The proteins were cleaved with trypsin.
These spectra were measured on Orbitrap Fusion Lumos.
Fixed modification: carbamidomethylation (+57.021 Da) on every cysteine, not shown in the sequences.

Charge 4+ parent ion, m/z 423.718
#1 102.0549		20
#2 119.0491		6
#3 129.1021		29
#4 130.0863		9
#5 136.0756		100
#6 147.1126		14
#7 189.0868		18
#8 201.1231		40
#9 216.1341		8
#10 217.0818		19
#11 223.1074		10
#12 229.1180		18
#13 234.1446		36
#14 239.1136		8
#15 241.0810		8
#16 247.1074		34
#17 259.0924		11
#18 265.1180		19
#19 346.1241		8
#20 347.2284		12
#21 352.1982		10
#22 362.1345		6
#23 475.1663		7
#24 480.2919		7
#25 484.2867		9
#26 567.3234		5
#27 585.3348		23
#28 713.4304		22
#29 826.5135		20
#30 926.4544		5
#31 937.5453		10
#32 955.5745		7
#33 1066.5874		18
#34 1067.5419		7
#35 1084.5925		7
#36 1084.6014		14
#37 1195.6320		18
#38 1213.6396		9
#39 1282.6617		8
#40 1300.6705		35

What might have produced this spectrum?
VEYSEEELKTHISK - 0.99

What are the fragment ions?
Imm-E (102.0549); y1-18 (129.1021); y1-17 (130.0863); Imm-Y (136.0756); y1 (147.1126); int. SE-28 (189.0868); a2 (201.1231); y2-18 (216.1341); int. SE (217.0818); b2 (229.1180); y2 (234.1446); int. TH (239.1136); int. EE-18 (241.0810); int. EE (259.0924); int. SEE (346.1241); y3 (347.2284); int. THI (352.1982); int. SEEE (475.1663); int. LKTH (480.2919); y4 (484.2867); y5-18 (567.3234); y5 (585.3348); y6 (713.4304); y7 (826.5135); y8-18 (937.5453); y9-18 (1066.5874); y9 (1084.6014); y10-18 (1195.6320); y10 (1213.6396); y11-18 (1282.6617); y11 (1300.6705)

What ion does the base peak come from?
The peak at m/z 136.0756 is the ion Imm-Y, which here means the immonium ion of tyrosine.

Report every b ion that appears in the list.
b2.

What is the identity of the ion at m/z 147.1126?
The peak at m/z 147.1126 is assigned to y1, which represents the last residue (K), charge 1+.

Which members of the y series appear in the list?
y1, y2, y3, y4, y5, y6, y7, y9, y10 and y11.